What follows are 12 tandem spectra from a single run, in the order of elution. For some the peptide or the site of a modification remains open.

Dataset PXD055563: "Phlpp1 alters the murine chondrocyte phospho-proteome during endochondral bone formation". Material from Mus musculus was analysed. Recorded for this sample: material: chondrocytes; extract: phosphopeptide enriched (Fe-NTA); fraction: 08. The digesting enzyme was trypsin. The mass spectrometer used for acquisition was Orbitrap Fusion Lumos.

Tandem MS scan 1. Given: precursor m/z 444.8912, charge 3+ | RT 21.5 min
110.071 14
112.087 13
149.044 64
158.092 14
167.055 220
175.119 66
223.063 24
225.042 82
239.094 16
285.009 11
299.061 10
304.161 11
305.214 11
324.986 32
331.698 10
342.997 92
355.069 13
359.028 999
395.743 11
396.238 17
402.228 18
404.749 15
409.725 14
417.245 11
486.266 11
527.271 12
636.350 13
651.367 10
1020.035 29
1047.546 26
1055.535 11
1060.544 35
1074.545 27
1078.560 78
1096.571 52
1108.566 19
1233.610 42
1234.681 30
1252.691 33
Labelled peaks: 112.087 = imm R-17, 158.092 = y1-17, 175.119 = y1, 304.161 = y2, 305.214 = tag ion, 331.698 = b3^2+, 409.725 = b5-98^2+, 417.245 = y3, 486.266 = y4-98
Candidates, best first:
#1 [+304.2071]-SNRSS[+79.9663]IER, 75%
#2 [+304.2071]-SNRS[+79.9663]SIER, 15%
The fragments leave the site open.
Source protein: Arginine/serine-rich protein PNISR (Pnisr, A2AJT4)
Species: Mus musculus

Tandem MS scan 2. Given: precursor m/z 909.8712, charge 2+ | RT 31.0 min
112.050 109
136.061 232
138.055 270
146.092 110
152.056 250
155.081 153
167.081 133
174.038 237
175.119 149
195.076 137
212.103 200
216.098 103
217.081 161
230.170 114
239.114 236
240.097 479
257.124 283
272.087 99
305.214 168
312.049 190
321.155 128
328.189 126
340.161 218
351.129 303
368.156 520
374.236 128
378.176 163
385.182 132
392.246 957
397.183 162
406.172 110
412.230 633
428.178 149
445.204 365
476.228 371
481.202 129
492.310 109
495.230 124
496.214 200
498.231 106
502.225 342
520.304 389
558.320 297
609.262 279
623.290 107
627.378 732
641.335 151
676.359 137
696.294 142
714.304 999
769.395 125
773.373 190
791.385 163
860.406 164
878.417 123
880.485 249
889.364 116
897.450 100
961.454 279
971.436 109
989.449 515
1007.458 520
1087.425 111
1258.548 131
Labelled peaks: 212.103 = internal GPG, 216.098 = y2-18, 217.081 = y2-17, 305.214 = tag ion, 340.161 = internal PGGQ, 392.246 = b1, 428.178 = y5-17, 445.204 = y5, 481.202 = internal PDGPGG, 492.310 = a2, 502.225 = y6, 520.304 = b2, 676.359 = b4-98, 696.294 = y8-18, 714.304 = y8, 791.385 = b5-98, 878.417 = b6-98, 889.364 = b5, 1007.458 = b7-98, 1087.425 = b7-18
Candidates, best first:
#1 [+304.2071]-SQSS[+79.9663]DSEPDGPGGQS, 50%
#2 [+304.2071]-SQS[+79.9663]SDSEPDGPGGQS, 40%
The fragments leave the site open.
Source protein: Cytochrome b-245 chaperone 1 (Cybc1, Q3TYS2)
Species: Mus musculus

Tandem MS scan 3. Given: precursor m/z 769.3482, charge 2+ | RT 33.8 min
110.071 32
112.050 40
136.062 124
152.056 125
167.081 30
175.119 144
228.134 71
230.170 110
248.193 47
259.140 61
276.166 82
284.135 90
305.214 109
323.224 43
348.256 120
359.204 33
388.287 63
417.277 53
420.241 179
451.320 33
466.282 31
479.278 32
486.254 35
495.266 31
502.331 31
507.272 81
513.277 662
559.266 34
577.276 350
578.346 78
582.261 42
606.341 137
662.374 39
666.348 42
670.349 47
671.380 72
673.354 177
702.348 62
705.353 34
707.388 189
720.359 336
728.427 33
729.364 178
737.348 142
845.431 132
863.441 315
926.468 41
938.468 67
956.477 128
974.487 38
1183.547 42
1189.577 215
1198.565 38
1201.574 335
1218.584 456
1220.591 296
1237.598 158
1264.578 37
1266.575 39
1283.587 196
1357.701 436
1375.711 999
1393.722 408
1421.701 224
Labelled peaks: 175.119 = y1, 259.140 = y2-17, 276.166 = y2, 305.214 = tag ion, 359.204 = y3-64, 420.241 = b1, 479.278 = a2, 507.272 = b2, 513.277 = y5-64, 559.266 = y5-18, 577.276 = y5, 578.346 = a3, 606.341 = b3, 707.388 = b4, 720.359 = parent-98^2+, 737.348 = parent-64^2+, 863.441 = b6-98
Candidates, best first:
#1 [+304.2071]-DSVTSS[+79.9663]PGM[+15.9949]TR, 90%
#2 [+304.2071]-DSVTS[+79.9663]SPGM[+15.9949]TR, 10%
The fragments leave the site open.
Source protein: DnaJ homolog subfamily C member 1 (Dnajc1, Q61712)
Species: Mus musculus
Order taken from the database: S5-S6, P7-M9

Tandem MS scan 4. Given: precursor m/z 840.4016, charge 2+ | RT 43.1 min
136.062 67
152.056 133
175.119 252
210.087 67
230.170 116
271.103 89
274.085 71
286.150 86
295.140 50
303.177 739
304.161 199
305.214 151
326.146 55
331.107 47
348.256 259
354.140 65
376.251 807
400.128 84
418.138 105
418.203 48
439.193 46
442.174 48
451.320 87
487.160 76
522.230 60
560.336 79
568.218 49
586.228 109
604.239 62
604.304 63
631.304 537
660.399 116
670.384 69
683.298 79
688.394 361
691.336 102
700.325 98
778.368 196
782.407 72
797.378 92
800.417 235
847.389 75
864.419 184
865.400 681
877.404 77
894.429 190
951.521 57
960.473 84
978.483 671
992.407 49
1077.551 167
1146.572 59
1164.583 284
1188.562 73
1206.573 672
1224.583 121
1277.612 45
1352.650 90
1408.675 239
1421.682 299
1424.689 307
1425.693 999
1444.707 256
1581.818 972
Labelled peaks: 175.119 = y1, 286.150 = y2-18, 304.161 = y2, 305.214 = tag ion, 348.256 = a1, 376.251 = b1, 560.336 = b3, 631.304 = y5, 660.399 = a4, 670.384 = b4-18, 688.394 = b4, 700.325 = y6-98, 797.378 = y7-98, 894.429 = y8-98, 951.521 = b7-98, 992.407 = y8, 1206.573 = y11-98
Candidates, best first:
#1 [+304.2071]-APSQPPS[+79.9663]PTEER, 99%
Source protein: Gem-associated protein 5 (Gemin5, Q8BX17)
Species: Mus musculus
Order taken from the database: P2-S3, P5-S7, P8-E10

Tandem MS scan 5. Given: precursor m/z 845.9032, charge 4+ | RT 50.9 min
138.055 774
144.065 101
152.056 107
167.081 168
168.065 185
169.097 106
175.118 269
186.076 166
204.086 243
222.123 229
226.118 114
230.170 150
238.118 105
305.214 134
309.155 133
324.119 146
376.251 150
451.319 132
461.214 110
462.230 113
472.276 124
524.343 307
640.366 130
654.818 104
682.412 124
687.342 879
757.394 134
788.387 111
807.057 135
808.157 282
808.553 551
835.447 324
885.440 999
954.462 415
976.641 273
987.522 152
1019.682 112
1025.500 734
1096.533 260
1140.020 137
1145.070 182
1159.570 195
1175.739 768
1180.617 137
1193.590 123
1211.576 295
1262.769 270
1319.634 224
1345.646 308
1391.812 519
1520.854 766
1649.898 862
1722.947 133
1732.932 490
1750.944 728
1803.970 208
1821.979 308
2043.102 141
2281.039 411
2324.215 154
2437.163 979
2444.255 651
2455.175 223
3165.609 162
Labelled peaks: 169.097 = internal PA, 175.118 = y1, 226.118 = internal PQ, 305.214 = tag ion, 376.251 = b1, 462.230 = y4, 524.343 = b5^2+, 687.342 = y6, 788.387 = y7, 808.553 = b2, 885.440 = y8, 954.462 = y9-98, 976.641 = b4, 1025.500 = y10-98, 1096.533 = y11-98, 1175.739 = b6, 1193.590 = y12-98, 1262.769 = b7, 1391.812 = b8, 1520.854 = b9, 1649.898 = b10, 1722.947 = a11, 1732.932 = b11-18, 1750.944 = b11, 1803.970 = b12-18, 1821.979 = b12
Candidates, best first:
#1 [+304.2071]-AK[+304.2071]PAAQSEEETATS[+79.9663]PAAS[+79.9663]PTPQSAER, 90%
#2 [+304.2071]-AK[+304.2071]PAAQSEEETAT[+79.9663]SPAAS[+79.9663]PTPQSAER, 5%
The fragments leave the site open.
Source protein: Eukaryotic translation initiation factor 3 subunit B (Eif3b, Q8JZQ9)
Species: Mus musculus
Order taken from the database: P3-A4, T13-S18, P21-Q22, S23-E25

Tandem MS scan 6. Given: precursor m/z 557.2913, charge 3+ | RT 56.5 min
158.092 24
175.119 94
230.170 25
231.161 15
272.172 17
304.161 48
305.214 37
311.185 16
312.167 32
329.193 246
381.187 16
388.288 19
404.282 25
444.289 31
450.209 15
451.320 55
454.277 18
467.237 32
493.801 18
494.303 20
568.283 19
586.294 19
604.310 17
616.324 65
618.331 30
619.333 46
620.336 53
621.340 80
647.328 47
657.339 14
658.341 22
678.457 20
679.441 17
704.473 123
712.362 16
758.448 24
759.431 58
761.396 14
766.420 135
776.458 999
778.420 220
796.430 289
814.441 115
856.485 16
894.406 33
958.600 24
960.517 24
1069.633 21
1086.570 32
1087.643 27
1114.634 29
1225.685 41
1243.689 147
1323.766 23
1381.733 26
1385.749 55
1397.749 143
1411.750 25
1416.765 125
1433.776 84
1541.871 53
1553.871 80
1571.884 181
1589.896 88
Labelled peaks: 158.092 = y1-17, 175.119 = y1, 231.161 = b1^2+, 305.214 = tag ion, 312.167 = y3-17, 329.193 = y3, 493.801 = b6^2+, 494.303 = b6^2+ isotope, 586.294 = y6-98, 758.448 = b4-18, 759.431 = b4-17, 776.458 = b4, 796.430 = y8-98, 856.485 = b5-17, 894.406 = y8, 1069.633 = b7-18, 1087.643 = b7, 1243.689 = b9-98
Candidates, best first:
#1 [+304.2071]-RISDPLTSS[+79.9663]PGR, 90%
#2 [+304.2071]-RISDPLTS[+79.9663]SPGR, 5%
The fragments leave the site open.
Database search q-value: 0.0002
Source protein: DNA replication licensing factor MCM2 (Mcm2, P97310)
Species: Mus musculus
Order taken from the database: I2-D4, P5-L6, S8-S9, P10-G11

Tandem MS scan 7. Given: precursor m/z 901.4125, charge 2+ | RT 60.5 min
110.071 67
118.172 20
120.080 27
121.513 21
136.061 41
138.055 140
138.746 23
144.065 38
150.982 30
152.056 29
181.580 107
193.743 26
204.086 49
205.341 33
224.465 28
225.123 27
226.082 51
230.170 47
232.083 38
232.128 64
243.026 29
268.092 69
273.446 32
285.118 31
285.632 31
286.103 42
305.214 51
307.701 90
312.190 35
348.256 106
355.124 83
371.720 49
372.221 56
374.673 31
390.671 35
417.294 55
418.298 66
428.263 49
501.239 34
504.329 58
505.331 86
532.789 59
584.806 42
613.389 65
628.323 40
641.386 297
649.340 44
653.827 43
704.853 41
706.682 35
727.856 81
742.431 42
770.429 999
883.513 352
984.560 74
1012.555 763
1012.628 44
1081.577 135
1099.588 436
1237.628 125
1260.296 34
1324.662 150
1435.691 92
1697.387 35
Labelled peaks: 110.071 = imm H, 232.128 = y2, 305.214 = tag ion, 418.298 = b1, 505.331 = b2
Candidates, best first:
#1 [+304.2071]-ISHELESSSS[+79.9663]EVN, 25%
#2 [+304.2071]-ISHELES[+79.9663]SSSEVN, 25%
#3 [+304.2071]-ISHELESS[+79.9663]SSEVN, 20%
#4 [+304.2071]-ISHELESSS[+79.9663]SEVN, 20%
The fragments leave the site open.
Source protein: Osteopontin (Spp1, P10923)
Species: Mus musculus

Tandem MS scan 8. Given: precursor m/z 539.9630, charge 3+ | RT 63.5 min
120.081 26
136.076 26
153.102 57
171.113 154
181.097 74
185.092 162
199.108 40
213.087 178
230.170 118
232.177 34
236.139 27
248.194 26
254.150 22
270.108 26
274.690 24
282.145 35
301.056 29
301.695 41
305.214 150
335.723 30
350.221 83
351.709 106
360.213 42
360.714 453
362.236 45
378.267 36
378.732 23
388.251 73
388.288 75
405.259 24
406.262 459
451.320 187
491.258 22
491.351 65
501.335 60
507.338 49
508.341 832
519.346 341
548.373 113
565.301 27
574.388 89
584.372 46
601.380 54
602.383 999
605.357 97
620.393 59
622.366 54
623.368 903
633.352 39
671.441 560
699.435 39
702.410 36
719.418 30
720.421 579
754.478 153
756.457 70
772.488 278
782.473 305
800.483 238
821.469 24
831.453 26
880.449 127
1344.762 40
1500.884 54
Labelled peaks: 171.113 = internal PT-28, 181.097 = internal PT-18, 185.092 = internal PD-28, 199.108 = internal PT, 213.087 = internal PD, 270.108 = internal PDG, 305.214 = tag ion, 351.709 = y4-18^2+, 360.714 = y4^2+, 378.267 = a1, 406.262 = b1, 451.320 = y1, 491.351 = a2, 501.335 = b2-18, 508.341 = y2, 519.346 = b2, 602.383 = b3-98, 605.357 = y3-18, 623.368 = y3, 699.435 = b4-98, 702.410 = y4-18, 720.421 = y4, 800.483 = b5-98, 821.469 = y5, 880.449 = b5-18
Candidates, best first:
#1 [+304.2071]-TLT[+79.9663]PTPDGK[+304.2071], 99%
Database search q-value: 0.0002
Source protein: Rho guanine nucleotide exchange factor 1 (Arhgef1, Q61210)
Species: Mus musculus
Order taken from the database: T3-P4

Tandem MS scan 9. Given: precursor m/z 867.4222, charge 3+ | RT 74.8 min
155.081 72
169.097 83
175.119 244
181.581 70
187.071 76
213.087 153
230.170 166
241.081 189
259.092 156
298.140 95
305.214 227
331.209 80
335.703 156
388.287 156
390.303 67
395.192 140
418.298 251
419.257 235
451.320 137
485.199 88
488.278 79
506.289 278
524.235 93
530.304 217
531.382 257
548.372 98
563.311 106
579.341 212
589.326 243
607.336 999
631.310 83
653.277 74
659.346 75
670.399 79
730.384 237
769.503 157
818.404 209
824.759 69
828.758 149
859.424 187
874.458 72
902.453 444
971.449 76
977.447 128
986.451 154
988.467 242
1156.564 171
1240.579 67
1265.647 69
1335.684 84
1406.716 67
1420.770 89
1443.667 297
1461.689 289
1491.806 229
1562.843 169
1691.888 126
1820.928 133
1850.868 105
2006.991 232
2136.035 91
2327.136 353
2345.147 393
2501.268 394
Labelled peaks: 175.119 = y1, 305.214 = tag ion, 335.703 = y5^2+, 390.303 = a1, 418.298 = b1, 531.382 = b2, 631.310 = y12^2+, 670.399 = y5, 986.451 = y20-98^2+, 1156.564 = y11-18, 1461.689 = y14
Candidates, best first:
#1 [+304.2071]-LLPAAS[+79.9663]SDAESGTGSSDREPIR, 55%
#2 [+304.2071]-LLPAASS[+79.9663]DAESGTGSSDREPIR, 25%
The fragments leave the site open.

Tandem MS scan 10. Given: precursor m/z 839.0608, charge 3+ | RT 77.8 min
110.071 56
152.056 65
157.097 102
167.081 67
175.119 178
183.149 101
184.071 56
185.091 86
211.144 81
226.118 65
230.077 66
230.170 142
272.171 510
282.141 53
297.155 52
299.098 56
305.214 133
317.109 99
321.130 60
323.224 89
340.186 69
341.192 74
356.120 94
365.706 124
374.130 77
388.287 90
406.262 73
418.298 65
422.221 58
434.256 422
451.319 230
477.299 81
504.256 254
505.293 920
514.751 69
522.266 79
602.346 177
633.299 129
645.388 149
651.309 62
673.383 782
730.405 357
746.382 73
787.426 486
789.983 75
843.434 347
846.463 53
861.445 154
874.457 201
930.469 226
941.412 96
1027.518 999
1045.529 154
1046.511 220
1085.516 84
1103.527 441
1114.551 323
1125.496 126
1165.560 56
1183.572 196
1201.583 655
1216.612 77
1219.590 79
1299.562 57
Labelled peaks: 157.097 = internal SP-28, 167.081 = internal SP-18, 175.119 = y1, 183.149 = internal PL-28, 185.091 = internal SP, 211.144 = internal PL, 226.118 = internal PAG, 230.077 = internal GDG, 272.171 = y2, 297.155 = internal APAG, 305.214 = tag ion, 317.109 = internal GSGD, 340.186 = internal PLE, 341.192 = y3-98, 406.262 = a1, 422.221 = y7-98^2+, 434.256 = b1, 477.299 = a2, 504.256 = y4-98, 505.293 = b2, 602.346 = b3, 633.299 = y5-98, 645.388 = a4, 673.383 = b4, 730.405 = b5, 746.382 = y6-98, 787.426 = b6, 843.434 = y7-98, 846.463 = a7, 874.457 = b7, 930.469 = y8-98, 941.412 = y7, 1027.518 = y9-98, 1046.511 = b9, 1085.516 = b10-18, 1103.527 = b10, 1114.551 = y10-98, 1125.496 = y9, 1201.583 = y11-98, 1216.612 = b11, 1299.562 = y11
Candidates, best first:
#1 [+304.2071]-EAPAGGSGDGLSSPSPLEYS[+79.9663]PR, 98%
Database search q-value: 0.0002
Source protein: Rootletin (Crocc, Q8CJ40)
Species: Mus musculus
Order taken from the database: G8-D9, P14-S15, P16-S20

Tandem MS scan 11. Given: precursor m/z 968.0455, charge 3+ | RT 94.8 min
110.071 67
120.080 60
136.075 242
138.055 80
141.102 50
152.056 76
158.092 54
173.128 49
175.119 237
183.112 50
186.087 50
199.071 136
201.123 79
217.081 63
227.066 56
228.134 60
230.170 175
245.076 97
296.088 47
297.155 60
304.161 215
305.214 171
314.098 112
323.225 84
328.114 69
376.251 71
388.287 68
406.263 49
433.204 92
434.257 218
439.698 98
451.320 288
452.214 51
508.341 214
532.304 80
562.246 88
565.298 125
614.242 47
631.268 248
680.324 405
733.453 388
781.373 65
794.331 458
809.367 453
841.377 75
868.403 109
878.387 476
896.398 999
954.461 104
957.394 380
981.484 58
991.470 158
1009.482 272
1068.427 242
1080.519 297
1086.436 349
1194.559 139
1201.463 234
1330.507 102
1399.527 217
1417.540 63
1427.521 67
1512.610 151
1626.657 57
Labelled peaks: 136.075 = imm Y, 158.092 = y1-17, 173.128 = internal SL-28, 175.119 = y1, 183.112 = internal SL-18, 186.087 = internal AN, 199.071 = internal ES-18, 201.123 = internal SL, 217.081 = internal ES, 227.066 = internal DE-18, 228.134 = internal NL, 245.076 = internal DE, 304.161 = y2, 305.214 = tag ion, 406.263 = a1, 433.204 = y3, 434.257 = b1, 562.246 = y4, 565.298 = b2, 631.268 = y5-98, 680.324 = b3, 781.373 = a4, 794.331 = y6-98, 809.367 = b4, 868.403 = a5, 878.387 = b5-18, 896.398 = b5, 957.394 = y7-98, 981.484 = a6, 991.470 = b6-18, 1009.482 = b6, 1080.519 = b7, 1086.436 = y8-98, 1194.559 = b8, 1201.463 = y9-98, 1330.507 = y10-98
Candidates, best first:
#1 [+304.2071]-EMDESLANLS[+79.9663]EDEYYS[+79.9663]EEER, 99%
Source protein: Lysine-specific histone demethylase 1A (Kdm1a, Q6ZQ88)
Species: Mus musculus
Order taken from the database: L9-S16

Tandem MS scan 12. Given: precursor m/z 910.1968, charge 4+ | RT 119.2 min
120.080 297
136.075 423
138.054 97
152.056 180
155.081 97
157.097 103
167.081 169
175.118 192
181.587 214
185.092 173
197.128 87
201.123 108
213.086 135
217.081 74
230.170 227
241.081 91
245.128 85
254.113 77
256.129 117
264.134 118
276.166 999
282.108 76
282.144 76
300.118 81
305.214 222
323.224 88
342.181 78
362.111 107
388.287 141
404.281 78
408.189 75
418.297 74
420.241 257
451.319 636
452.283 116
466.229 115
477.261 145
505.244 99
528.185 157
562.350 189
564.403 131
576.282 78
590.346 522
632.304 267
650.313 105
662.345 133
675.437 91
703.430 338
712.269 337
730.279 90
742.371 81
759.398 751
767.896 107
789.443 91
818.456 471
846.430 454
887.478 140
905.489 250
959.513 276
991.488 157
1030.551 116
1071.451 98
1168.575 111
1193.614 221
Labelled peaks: 120.080 = imm F, 136.075 = imm Y, 155.081 = internal PG, 157.097 = internal SP-28, 167.081 = internal SP-18, 175.118 = y1, 185.092 = internal SP, 201.123 = internal LS, 213.086 = internal PD, 217.081 = internal DT, 245.128 = internal PF, 256.129 = internal PGT, 264.134 = internal PPS-18, 276.166 = y2, 282.108 = internal DSP-18, 282.144 = internal PPS, 300.118 = internal DSP, 305.214 = tag ion, 342.181 = internal PPF, 362.111 = internal PS[+79.9663]P, 408.189 = internal PFY, 420.241 = b1, 466.229 = internal PPSPS, 477.261 = b2, 505.244 = internal PPFY, 562.350 = a3, 576.282 = internal PPFYA, 590.346 = b3, 662.345 = y6, 675.437 = a4, 703.430 = b4, 742.371 = y7-17, 759.398 = y7, 767.896 = y14^2+, 818.456 = b5, 846.430 = y8, 887.478 = b6-18, 905.489 = b6, 959.513 = y9, 1030.551 = y10, 1193.614 = y11
Candidates, best first:
#1 [+304.2071]-DGLLDSPDSGLPPSPSPS[+79.9663]PPFYALSPGTLDTR, 25%
#2 [+304.2071]-DGLLDSPDSGLPPSPS[+79.9663]PSPPFYALSPGTLDTR, 20%
#3 [+304.2071]-DGLLDSPDSGLPPS[+79.9663]PSPSPPFYALSPGTLDTR, 20%
#4 [+304.2071]-DGLLDSPDS[+79.9663]GLPPSPSPSPPFYALSPGTLDTR, 20%
The fragments leave the site open.
Source protein: Refilin-A (Rflna, Q7TS73)
Species: Mus musculus